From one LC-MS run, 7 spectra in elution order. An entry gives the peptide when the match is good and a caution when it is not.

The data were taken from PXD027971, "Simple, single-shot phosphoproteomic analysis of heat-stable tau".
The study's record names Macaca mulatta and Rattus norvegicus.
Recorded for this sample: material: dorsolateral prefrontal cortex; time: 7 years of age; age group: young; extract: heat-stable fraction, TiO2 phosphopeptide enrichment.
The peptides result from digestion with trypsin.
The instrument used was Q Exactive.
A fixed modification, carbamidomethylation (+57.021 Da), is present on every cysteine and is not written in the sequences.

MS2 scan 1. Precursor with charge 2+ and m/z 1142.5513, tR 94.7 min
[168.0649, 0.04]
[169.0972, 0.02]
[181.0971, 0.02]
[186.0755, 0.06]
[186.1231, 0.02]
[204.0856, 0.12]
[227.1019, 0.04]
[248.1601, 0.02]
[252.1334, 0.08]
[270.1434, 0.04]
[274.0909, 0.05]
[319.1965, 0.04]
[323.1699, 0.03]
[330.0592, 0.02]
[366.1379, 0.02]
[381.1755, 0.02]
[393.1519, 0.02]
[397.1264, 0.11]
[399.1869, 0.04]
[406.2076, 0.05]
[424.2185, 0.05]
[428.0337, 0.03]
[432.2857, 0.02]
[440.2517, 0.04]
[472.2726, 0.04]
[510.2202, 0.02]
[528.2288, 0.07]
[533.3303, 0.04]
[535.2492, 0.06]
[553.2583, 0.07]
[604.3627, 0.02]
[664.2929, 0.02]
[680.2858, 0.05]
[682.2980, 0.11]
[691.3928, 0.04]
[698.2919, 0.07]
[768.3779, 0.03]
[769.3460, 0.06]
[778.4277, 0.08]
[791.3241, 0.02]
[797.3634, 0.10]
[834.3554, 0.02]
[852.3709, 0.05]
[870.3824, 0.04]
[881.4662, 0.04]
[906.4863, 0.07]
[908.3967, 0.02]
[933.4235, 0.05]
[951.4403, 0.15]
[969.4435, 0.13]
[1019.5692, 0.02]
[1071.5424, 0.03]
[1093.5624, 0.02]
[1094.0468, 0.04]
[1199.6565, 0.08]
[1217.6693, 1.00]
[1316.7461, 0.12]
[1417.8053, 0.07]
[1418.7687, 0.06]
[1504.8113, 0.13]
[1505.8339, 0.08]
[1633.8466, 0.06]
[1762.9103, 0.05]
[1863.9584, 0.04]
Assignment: AT[Phospho]PATEESTVPTIQSSATLATK, probability 90%; else ATPAT[Phospho]EESTVPTIQSSATLATK, probability 5%
These differ only in where the modification sits.
Modifications: phosphorylation on T2; Theoretical neutral mass: 2283.0883 Da; Matched intensity: 63%
Fragment matches under the best match: 169.0972 [int PA]; 248.1601 [y2]; 252.1334 [b3-H3PO4]; 270.1434 [int PAT]; 319.1965 [y3]; 323.1699 [b4-H3PO4]; 399.1869 [int PATE]; 424.2185 [b5-H3PO4]; 432.2857 [y4]; 440.2517 [int PTIQ]; 528.2288 [int PATEE]; 533.3303 [y5]; 553.2583 [b6-H3PO4]; 604.3627 [y6]; 682.2980 [b7-H3PO4]; 691.3928 [y7]; 769.3460 [b8-H3PO4]; 778.4277 [y8]; 870.3824 [b9-H3PO4]; 906.4863 [y9]; 969.4435 [b10-H3PO4]; 1019.5692 [y10]; 1093.5624 [prec-H3PO4²⁺]; 1199.6565 [y12-H2O]; 1217.6693 [y12]; 1316.7461 [y13]; 1417.8053 [y14]; 1504.8113 [y15]; 1633.8466 [y16]; 1762.9103 [y17]; 1863.9584 [y18]

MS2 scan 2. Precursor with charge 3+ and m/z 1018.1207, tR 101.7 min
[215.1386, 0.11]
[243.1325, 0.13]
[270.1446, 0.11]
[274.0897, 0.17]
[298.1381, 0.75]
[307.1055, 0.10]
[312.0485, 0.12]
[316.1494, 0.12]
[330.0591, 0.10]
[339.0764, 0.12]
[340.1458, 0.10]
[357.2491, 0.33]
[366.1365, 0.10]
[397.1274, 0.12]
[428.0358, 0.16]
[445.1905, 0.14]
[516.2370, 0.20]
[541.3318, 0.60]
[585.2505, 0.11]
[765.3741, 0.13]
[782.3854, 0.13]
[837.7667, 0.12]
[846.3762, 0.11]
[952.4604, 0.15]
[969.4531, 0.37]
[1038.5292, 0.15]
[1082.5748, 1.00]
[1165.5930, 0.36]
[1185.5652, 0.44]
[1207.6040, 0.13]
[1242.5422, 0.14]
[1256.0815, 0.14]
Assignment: DSLEAS[Phospho]PVLEDNSSHKT[Phospho]PDSLEPSPLK, probability 75%; else DSLEAS[Phospho]PVLEDNSS[Phospho]HKTPDSLEPSPLK, probability 5%
These differ only in where the modification sits.
Fragment matches under the best match: 215.1386 [int LE-CO]; 243.1325 [int LE]; 298.1381 [b3-H2O]; 316.1494 [b3]; 357.2491 [y3]; 445.1905 [b4]; 516.2370 [b5]; 541.3318 [y5]; 585.2505 [b6-H3PO4]; 1038.5292 [y19-H3PO4²⁺]; 1082.5748 [y10]; 1165.5930 [y11-H3PO4]; 1185.5652 [y21²⁺]

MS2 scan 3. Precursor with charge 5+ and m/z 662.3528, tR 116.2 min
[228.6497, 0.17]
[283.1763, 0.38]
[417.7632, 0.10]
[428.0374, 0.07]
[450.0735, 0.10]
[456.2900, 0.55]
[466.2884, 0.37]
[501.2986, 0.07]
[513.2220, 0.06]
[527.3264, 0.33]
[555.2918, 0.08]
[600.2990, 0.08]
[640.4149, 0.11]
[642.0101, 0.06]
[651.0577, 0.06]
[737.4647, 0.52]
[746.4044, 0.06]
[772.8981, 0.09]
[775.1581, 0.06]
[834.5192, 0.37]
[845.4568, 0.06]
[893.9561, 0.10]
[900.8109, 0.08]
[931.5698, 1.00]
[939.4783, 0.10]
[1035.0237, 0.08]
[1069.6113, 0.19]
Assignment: LPPGKPGVGDVSRPFSPPIHSSS[Phospho]PPPIAPLAR, probability 25%; else LPPGKPGVGDVSRPFS[Phospho]PPIHSSSPPPIAPLAR, probability 15%; else LPPGKPGVGDVSRPFSPPIHS[Phospho]SSPPPIAPLAR, probability 10%
These differ only in where the modification sits.
Fragment matches under the best match: 228.6497 [y4²⁺]; 283.1763 [int PGK]; 417.7632 [y8²⁺]; 456.2900 [y4]; 466.2884 [y9²⁺]; 527.3264 [y5]; 640.4149 [y6]; 737.4647 [y7]; 834.5192 [y8]; 893.9561 [y17-NH3²⁺]; 931.5698 [y9]

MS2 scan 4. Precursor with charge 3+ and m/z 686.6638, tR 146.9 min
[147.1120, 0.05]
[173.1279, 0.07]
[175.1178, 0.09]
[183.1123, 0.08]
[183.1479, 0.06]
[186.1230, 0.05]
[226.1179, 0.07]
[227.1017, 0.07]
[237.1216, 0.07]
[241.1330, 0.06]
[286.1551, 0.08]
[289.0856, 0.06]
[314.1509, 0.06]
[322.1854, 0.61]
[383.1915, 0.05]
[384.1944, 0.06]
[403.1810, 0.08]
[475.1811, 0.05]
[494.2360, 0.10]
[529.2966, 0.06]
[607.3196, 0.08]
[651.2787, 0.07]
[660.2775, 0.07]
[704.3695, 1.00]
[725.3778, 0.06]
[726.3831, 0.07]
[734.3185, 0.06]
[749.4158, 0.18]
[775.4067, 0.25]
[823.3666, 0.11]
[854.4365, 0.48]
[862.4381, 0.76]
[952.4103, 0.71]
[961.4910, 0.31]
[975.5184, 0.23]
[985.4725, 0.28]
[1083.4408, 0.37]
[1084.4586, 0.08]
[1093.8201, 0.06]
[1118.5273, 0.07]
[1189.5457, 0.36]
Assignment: S[Phospho]RVDLTAEMISAPLGDFR, probability 95%
Modifications: phosphorylation on S1; Theoretical neutral mass: 2056.9653 Da; Matched intensity: 70%
Fragment matches: 175.1178 [y1]; 322.1854 [y2]; 383.1915 [int PLGD]; 403.1810 [b7-H2O²⁺]; 494.2360 [y4]; 607.3196 [y5]; 651.2787 [b5]; 704.3695 [y6]; 734.3185 [b6-H2O]; 775.4067 [y7]; 823.3666 [b7]; 854.4365 [b8-H3PO4]; 862.4381 [y8]; 952.4103 [b8]; 975.5184 [y9]; 985.4725 [b9-H3PO4]; 1083.4408 [b9]

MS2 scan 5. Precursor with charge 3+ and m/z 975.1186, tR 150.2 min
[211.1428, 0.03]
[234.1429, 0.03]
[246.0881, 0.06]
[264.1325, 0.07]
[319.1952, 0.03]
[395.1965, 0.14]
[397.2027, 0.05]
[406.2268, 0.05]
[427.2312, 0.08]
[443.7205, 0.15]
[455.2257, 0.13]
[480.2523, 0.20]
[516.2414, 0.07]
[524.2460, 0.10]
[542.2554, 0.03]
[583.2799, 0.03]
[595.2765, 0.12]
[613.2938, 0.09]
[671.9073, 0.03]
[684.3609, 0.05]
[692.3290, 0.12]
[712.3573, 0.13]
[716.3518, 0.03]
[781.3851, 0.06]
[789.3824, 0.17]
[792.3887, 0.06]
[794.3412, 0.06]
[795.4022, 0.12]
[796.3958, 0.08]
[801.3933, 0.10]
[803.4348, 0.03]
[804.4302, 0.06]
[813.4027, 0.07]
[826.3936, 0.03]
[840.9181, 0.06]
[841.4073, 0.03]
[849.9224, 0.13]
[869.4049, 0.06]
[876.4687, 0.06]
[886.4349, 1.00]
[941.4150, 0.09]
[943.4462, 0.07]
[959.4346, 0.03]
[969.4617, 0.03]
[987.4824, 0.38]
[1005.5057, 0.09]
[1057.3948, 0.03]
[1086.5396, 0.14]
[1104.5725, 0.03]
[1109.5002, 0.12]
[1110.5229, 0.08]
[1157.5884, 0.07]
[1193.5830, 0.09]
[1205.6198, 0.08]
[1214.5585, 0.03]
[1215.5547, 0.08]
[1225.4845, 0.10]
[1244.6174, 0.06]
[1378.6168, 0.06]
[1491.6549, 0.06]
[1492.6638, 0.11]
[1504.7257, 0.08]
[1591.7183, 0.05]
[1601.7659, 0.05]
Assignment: NMTS[Phospho]PIADFPAPPPYSAVTPPPDAFSR, probability 85%; else NMT[Phospho]SPIADFPAPPPYSAVTPPPDAFSR, probability 15%
These differ only in where the modification sits.
Modifications: phosphorylation on S4; Theoretical neutral mass: 2922.3299 Da; Matched intensity: 63%
Fragment matches under the best match: 211.1428 [int PI]; 246.0881 [b2]; 395.1965 [y7²⁺]; 397.2027 [int PIAD]; 443.7205 [y8²⁺]; 455.2257 [int PPPY]; 480.2523 [y4]; 516.2414 [int PPYSA]; 542.2554 [int PPPYS]; 595.2765 [y5]; 613.2938 [int PPPYSA]; 692.3290 [y6]; 789.3824 [y7]; 792.3887 [y15-H2O²⁺]; 801.3933 [y15²⁺]; 840.9181 [y16-H2O²⁺]; 841.4073 [y16-NH3²⁺]; 849.9224 [y16²⁺]; 869.4049 [y8-NH3]; 886.4349 [y8]; 969.4617 [y9-H2O]; 987.4824 [y9]; 1057.3948 [b9]; 1086.5396 [y10]; 1157.5884 [y11]; 1225.4845 [b11]; 1244.6174 [y12]; 1504.7257 [y14]; 1601.7659 [y15]

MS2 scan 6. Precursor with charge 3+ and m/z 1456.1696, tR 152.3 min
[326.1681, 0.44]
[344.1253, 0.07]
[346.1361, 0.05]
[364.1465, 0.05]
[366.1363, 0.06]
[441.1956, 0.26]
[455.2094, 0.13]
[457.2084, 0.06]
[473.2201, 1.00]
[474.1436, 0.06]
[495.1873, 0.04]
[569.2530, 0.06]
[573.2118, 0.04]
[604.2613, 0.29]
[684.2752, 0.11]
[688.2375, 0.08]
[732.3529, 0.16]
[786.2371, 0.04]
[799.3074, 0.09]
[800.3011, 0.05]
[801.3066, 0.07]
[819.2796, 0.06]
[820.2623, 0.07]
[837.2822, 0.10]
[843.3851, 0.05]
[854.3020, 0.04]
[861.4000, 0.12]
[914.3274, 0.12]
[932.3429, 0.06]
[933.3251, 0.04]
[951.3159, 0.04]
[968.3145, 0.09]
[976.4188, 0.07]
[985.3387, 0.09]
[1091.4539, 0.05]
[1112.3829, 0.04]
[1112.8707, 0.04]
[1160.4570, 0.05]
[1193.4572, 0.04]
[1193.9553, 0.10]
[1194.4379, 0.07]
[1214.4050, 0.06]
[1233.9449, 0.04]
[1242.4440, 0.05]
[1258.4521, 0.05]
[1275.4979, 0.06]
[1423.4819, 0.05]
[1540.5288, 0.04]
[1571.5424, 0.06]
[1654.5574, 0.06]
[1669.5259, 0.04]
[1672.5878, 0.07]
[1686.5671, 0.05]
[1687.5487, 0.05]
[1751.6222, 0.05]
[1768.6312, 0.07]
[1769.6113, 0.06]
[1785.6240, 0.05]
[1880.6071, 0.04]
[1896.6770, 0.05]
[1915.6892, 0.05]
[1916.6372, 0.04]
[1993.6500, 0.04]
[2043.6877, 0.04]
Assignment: MGYMMDHM[Oxidation]GGDEDADLPEVDGADDDS[Phospho]QDS[Phospho]DDEKMPDLE, probability 30%; else MGYMM[Oxidation]DHMGGDEDADLPEVDGADDDS[Phospho]QDS[Phospho]DDEKMPDLE, probability 25%; else MGYM[Oxidation]MDHMGGDEDADLPEVDGADDDS[Phospho]QDS[Phospho]DDEKMPDLE, probability 25%; else M[Oxidation]GYMMDHMGGDEDADLPEVDGADDDS[Phospho]QDS[Phospho]DDEKMPDLE, probability 5%
These differ only in where the modification sits.
Fragment matches under the best match: 326.1681 [int DLP]; 344.1253 [int MPD]; 441.1956 [int PEVD]; 455.2094 [y4-H2O]; 457.2084 [int MPDL]; 473.2201 [y4]; 569.2530 [int PEVDGA]; 604.2613 [y5]; 732.3529 [y6]; 843.3851 [y7-H2O]; 861.4000 [y7]; 976.4188 [y8]; 1091.4539 [y9]; 1160.4570 [y10-H3PO4]; 1242.4440 [y22-H3PO4²⁺]; 1258.4521 [y10]; 1275.4979 [y11-H3PO4]; 1423.4819 [prec-H3PO4³⁺]; 1571.5424 [y28-H3PO4²⁺]; 1687.5487 [b30-NH3²⁺]; 1785.6240 [b16]; 1880.6071 [y15-H2O]; 2043.6877 [y18-H3PO4]

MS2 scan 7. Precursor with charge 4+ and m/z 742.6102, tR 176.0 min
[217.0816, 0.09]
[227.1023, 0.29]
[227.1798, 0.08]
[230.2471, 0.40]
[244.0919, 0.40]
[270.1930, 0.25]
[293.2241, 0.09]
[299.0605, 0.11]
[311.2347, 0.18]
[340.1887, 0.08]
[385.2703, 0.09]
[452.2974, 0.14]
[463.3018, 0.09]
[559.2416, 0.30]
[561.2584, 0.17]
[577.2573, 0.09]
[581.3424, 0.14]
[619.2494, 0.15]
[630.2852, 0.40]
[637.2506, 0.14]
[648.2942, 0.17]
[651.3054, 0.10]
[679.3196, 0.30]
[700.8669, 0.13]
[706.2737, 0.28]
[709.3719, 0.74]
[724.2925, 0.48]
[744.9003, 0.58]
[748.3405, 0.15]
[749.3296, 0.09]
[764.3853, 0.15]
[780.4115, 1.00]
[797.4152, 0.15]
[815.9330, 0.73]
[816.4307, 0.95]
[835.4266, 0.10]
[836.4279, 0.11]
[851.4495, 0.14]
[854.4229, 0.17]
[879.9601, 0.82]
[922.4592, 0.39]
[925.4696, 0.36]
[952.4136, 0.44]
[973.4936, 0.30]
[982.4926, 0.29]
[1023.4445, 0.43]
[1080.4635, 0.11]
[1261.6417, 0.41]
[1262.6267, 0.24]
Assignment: RLS[Phospho]LESEGAGEGAAAAPELSALEEAFRR, probability 90%
Modifications: phosphorylation on S3; Theoretical neutral mass: 2966.4135 Da; Matched intensity: 64%
Fragment matches: 217.0816 [int ES]; 227.1023 [int PE]; 244.0919 [int GEG]; 270.1930 [b2]; 340.1887 [int PEL]; 452.2974 [b4-H3PO4]; 581.3424 [b5-H3PO4]; 679.3196 [b5]; 700.8669 [y12-NH3²⁺]; 709.3719 [y12²⁺]; 744.9003 [y13²⁺]; 748.3405 [b6-H2O]; 749.3296 [b6-NH3]; 780.4115 [y14²⁺]; 797.4152 [b7-H3PO4]; 815.9330 [y15²⁺]; 816.4307 [y15²⁺ 13C]; 851.4495 [y16²⁺]; 854.4229 [b8-H3PO4]; 879.9601 [y17²⁺]; 925.4696 [b9-H3PO4]; 952.4136 [b8]; 982.4926 [b10-H3PO4]; 1023.4445 [b9]; 1080.4635 [b10]